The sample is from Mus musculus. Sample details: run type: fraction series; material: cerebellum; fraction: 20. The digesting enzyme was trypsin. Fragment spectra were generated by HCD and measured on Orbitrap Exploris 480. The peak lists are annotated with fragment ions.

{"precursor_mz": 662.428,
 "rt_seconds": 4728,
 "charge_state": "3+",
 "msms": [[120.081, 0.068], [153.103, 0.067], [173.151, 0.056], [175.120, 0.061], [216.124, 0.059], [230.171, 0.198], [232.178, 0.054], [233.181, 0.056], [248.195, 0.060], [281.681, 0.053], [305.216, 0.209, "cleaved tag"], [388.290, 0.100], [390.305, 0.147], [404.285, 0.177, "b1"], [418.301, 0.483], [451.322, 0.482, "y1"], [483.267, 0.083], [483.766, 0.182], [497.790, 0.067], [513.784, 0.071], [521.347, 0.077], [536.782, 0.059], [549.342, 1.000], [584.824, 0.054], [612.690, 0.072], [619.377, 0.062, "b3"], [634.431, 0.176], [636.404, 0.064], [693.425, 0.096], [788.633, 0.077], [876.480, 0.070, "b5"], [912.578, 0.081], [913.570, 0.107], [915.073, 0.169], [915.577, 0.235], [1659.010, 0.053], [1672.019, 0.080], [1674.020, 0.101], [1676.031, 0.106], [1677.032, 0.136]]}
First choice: [TMTpro]-VTNQELLK[TMTpro]K[TMTpro] [probable, 90%]
Modifications: a TMTpro tag on the N-terminus, a TMTpro tag on K8 and a TMTpro tag on K9
Matched intensity: 18%
Cleavages seen: 4 of 8
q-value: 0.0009
Source protein: Transmembrane protein 214 (Tmem214, Q8BM55)
Location: 445-453
Taxon: Mus musculus
Measured neutral mass: 1984.262 Da
Stretches of unproven order: T2-N3, Q4-E5, L6-K8